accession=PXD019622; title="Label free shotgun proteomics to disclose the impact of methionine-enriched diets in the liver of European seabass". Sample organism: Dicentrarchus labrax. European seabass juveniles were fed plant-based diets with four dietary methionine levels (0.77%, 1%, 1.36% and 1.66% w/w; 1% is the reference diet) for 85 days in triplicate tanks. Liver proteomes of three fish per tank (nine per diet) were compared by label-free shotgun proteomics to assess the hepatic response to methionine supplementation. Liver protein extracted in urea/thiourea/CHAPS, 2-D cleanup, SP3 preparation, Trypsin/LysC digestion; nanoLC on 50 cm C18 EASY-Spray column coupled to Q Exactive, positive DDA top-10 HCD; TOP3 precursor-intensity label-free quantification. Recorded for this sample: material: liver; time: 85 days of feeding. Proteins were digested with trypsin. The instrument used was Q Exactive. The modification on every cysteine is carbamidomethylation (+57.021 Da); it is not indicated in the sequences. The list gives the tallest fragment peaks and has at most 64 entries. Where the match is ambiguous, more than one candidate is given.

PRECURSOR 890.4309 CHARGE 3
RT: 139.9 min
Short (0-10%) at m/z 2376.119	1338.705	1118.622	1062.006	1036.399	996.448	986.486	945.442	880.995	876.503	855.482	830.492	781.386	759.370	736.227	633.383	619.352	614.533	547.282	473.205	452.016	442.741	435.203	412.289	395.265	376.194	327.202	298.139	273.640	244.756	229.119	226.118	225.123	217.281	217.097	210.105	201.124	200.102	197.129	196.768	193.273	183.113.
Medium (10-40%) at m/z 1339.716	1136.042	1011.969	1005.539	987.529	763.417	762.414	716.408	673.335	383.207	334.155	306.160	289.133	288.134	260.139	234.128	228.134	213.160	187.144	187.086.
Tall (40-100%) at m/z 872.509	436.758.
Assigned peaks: y5 619.352; y7 +PR 872.509; y7++ 436.758; y8 +D 987.529; y11++ +GWD 673.335; y17++ 1011.969; y4-NH3++ 228.134; y7-NH3 855.482; y16-H2O++ 945.442; b2-H2O 197.129; b3-H2O 383.207; a2 187.144; int TWF 435.203
Possible peptides:
- LTWFVDQGYVDGWDDPRFPTVR - 60%
- another sequence or form - 40%